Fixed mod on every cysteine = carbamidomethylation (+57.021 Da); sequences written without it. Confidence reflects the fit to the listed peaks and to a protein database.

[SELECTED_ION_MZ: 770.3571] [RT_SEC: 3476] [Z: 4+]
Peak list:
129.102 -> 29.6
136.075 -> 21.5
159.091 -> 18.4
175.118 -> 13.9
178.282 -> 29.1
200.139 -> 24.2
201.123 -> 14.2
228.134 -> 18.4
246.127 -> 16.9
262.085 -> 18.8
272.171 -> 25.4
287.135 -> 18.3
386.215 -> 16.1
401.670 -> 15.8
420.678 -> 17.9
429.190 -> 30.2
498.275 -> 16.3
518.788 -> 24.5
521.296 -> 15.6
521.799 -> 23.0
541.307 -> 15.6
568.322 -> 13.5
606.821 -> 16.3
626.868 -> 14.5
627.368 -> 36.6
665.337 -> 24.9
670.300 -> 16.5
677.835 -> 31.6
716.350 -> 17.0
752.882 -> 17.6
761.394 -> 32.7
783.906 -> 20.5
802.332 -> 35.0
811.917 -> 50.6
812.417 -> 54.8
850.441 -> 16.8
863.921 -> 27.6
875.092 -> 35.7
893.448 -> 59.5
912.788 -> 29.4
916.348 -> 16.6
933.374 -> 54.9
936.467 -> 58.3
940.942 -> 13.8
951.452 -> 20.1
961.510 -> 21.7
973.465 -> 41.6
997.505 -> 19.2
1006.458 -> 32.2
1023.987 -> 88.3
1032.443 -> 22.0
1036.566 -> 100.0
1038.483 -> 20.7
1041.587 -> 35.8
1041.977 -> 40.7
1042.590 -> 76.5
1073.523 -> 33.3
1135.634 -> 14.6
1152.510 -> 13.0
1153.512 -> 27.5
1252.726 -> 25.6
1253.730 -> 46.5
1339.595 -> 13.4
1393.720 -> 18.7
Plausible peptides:
1) DKDSGQNGMVTCYTQEEVPFKLESTSK (prob. 90%)
Modified residues: only the fixed ones; Theoretical neutral mass: 3077.3958 Da; Explained intensity: 41%; Bonds covered: 10 of 26; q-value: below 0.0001; Precursor neutral mass: 3077.399 Da
Peaks accounted for:
mz,ion
129.10,y1-H2O
136.08,Y immonium
401.67,b8++
518.79,y9++
568.32,y10++
752.88,y13-NH3++
761.39,y13++
802.33,b8
811.92,y14++
812.42,y14++ 13C
893.45,y15++
916.35,b9-NH3
933.37,b9
973.47,y16++
1023.99,y17++
1032.44,b10
1036.57,y9
1073.52,y18++
1135.63,y10
1393.72,y12

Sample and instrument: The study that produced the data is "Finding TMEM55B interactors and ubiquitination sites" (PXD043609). The sample comes from Homo sapiens. Cleavage enzyme: trypsin. Recorded with HCD fragmentation (instrument: Orbitrap Fusion Lumos).